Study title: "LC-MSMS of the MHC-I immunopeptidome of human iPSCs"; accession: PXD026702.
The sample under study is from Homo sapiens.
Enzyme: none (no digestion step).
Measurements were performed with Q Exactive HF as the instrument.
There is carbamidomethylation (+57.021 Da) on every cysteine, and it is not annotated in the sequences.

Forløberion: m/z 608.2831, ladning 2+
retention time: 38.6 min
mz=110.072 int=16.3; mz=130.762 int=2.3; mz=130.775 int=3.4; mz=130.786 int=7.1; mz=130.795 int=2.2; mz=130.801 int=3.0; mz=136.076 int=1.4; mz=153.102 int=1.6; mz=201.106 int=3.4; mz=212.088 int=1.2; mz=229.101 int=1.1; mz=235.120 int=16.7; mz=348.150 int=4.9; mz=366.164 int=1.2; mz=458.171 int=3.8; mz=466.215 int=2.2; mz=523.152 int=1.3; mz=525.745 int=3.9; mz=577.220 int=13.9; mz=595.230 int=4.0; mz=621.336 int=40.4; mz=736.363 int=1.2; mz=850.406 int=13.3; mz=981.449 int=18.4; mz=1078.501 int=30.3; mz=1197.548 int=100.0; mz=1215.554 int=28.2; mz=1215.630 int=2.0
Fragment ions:
y5	621.336
y9	1078.501
prec	1215.554
y8	981.449
b2	235.120
imm. H	110.072
b5-H2O	577.220
y7	850.406
b3-H2O	348.150
b5	595.230
b9^2+	525.745
internal PMND	458.171
internal PM-CO	201.106
b8-H2O^2+	466.215
b3	366.164
y6	736.363
internal PM	229.101
Sequence: HPMNDPTRTF
Match confidence: 99%
Other possibilities: n/a
Modified residues: none | Formula: C52H78N16O16S | Calculated mass: 1214.5502 Da | Precursor error: +1.2 ppm | Explained intensity: 62% | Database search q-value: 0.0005 | Species: Homo sapiens | Neutral mass: 1214.552 Da | Residues whose order the peaks leave open: P6-T9